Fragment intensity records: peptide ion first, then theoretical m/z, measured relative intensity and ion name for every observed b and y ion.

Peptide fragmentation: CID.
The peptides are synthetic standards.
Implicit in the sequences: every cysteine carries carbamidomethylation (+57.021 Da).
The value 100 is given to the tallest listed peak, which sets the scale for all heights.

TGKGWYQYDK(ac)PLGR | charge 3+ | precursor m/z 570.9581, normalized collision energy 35
221.642 7 y_4++
232.140 7 y_2
287.171 5 b_3
306.695 9 y_5++
345.224 6 y_3
347.171 2 b_6++
364.208 9 y_6++
411.201 33 b_7++
442.277 100 y_4
445.740 39 y_7++
492.732 27 b_8++
509.769 12 y_8++
530.272 17 b_5
550.246 19 b_9++
591.301 11 y_9++
612.383 27 y_5
635.299 30 b_10++
684.341 2 y_10++
693.336 19 b_6
712.852 3 y_11++
727.410 47 y_6
740.367 11 b_12++
768.878 3 b_13++
776.899 2 y_12++
805.410 4 y_13++
821.394 28 b_7
890.473 41 y_7
984.457 6 b_8
1099.484 3 b_9
1269.590 4 b_10

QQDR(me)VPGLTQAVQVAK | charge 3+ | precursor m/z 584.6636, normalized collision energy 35
218.150 6 y_2
223.142 1 y_4++
257.124 3 b_2
272.676 2 y_5++
308.195 2 y_6++
317.218 14 y_3
321.172 7 b_5++
369.698 7 b_6++
372.151 11 b_3
398.209 5 b_7++
422.748 49 y_8++
445.277 26 y_4
454.751 32 b_8++
479.290 1 y_9++
505.275 44 b_9++
507.801 5 y_10++
542.268 9 b_4
544.345 55 y_5
556.327 100 y_11++
569.304 48 b_10++
604.823 27 b_11++
605.861 6 y_12++
615.382 75 y_6
641.337 20 b_5
654.357 19 b_12++
690.920 15 y_13++
718.386 12 b_13++
738.389 2 b_6
743.441 65 y_7
748.433 31 y_14++
767.920 16 b_14++
795.411 14 b_7
803.439 38 b_15++
812.462 15 y_15++
844.489 41 y_8
908.495 14 b_8
957.573 5 y_9
1009.543 4 b_9
1014.594 2 y_10
1111.647 7 y_11

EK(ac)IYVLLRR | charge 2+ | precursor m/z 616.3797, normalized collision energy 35
175.119 6 y_1
288.655 1 b_4++
300.155 18 b_2
328.732 2 y_5++
331.220 3 y_2
394.731 44 b_6++
410.264 7 y_6++
413.239 11 b_3
444.304 5 y_3
466.806 9 y_7++
551.858 100 y_8++
557.388 10 y_4
576.303 5 b_4
656.457 9 y_5
675.371 5 b_5
788.455 4 b_6
819.520 17 y_6
901.539 3 b_7
932.604 7 y_7
1057.641 62 b_8

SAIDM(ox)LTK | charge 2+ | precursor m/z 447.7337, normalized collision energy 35
147.113 6 y_1
159.076 14 b_2
248.160 7 y_2
272.160 10 b_3
361.245 3 y_3
368.699 56 y_6++
387.187 3 b_4
404.218 9 y_7++
508.280 6 y_4
534.223 2 b_5
623.307 59 y_5
647.307 7 b_6
736.391 100 y_6
748.355 14 b_7
807.428 2 y_7